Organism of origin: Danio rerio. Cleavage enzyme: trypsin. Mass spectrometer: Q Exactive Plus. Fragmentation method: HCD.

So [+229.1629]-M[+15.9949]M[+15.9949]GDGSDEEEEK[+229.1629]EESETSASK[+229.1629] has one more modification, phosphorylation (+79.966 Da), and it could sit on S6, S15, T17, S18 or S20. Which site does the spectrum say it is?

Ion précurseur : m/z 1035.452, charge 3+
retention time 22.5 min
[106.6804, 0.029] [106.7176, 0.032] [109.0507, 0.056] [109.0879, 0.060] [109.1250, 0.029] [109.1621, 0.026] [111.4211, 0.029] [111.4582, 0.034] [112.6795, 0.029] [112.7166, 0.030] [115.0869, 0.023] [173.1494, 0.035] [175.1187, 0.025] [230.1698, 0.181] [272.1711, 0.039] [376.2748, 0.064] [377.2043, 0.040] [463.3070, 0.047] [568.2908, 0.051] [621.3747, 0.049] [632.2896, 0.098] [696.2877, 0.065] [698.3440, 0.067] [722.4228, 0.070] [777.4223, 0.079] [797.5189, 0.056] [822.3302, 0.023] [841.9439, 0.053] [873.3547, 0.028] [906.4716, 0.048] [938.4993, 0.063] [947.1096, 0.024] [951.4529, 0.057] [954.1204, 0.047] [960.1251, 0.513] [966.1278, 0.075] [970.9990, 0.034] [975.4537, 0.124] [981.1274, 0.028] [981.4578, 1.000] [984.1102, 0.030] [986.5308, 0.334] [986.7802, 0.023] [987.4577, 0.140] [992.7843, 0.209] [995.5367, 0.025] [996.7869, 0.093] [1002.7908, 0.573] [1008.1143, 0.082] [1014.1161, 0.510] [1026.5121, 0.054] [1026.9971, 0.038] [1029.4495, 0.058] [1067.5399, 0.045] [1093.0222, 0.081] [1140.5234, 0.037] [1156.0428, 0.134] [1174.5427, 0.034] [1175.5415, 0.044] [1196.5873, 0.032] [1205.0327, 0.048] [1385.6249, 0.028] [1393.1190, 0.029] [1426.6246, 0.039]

With the modification at S6, the peptide reads [+229.1629]-M[+15.9949]M[+15.9949]GDGS[+79.9663]DEEEEK[+229.1629]EESETSASK[+229.1629]. A modification at S6 accounts for y10^2 at 777.4223, y7 at 938.4993 and y15^2 at 1093.0222, whereas one at S15 does not. Supporting ion data: y5 at 722.4228, y10^2 at 777.4223 and y15^2 at 1093.0222. Fit: S6, not T17. y5 at 722.4228, y10^2 at 777.4223 and y15^2 at 1093.0222 can be explained by S6 but not by S18.

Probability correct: 0.99
Assigned peaks:
1002.7908	p-98^3
1014.1161	p-64^3
230.1698	intact tag
1156.0428	y17-98^2
632.2896	b4-64
1093.0222	y15^2
777.4223	y10^2
722.4228	y5
696.2877	b4
376.2748	y1
938.4993	y7
1029.4495	p-18^3
1026.5121	y14-18^2
841.9439	y11^2
621.3747	y4
1205.0327	y17^2
906.4716	y12^2
463.3070	y2
1067.5399	y8
377.2043	b1
1026.9971	y14-17^2
1196.5873	y9
822.3302	b6-98